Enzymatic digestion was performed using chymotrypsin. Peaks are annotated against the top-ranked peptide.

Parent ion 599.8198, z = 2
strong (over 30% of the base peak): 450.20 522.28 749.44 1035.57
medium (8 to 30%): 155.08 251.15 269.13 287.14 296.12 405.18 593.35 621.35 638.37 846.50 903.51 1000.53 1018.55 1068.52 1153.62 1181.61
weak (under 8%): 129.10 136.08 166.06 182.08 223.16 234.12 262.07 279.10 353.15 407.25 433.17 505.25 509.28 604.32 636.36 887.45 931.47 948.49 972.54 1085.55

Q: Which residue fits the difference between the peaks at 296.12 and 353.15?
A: Delta = 57.03; match: glycine (G) (residue mass 57.02).

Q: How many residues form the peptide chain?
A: 10 residues in total.

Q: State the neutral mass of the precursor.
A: 1197.625 Da, which is the difference m/z − 1.00728 multiplied by 2.

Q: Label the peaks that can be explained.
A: 182.08 y1 +Y | 296.12 y2 +N | 353.15 y3 +G | 450.20 y4 +P | 948.49 y8 | 1085.55 y9 +H | 251.15 b2 +LH | 407.25 b3 +R | 522.28 b4 +D | 621.35 b5 +V | 749.44 b6 +K | 846.50 b7 +P | 903.51 b8 +G | 509.28 b9++ +N | 279.10 y2-NH3 | 433.17 y4-NH3 | 931.47 y8-NH3 | 1068.52 y9-NH3 | 505.25 b4-NH3 | 604.32 b5-NH3 | 1000.53 b9-NH3 | 223.16 a2 | 593.35 a5 | 155.08 int(PG) | 269.13 int(PGN) | 136.08 imm(Y)

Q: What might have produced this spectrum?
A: LHRDVKPGNY [high]

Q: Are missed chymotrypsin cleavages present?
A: The count is 1, after L1.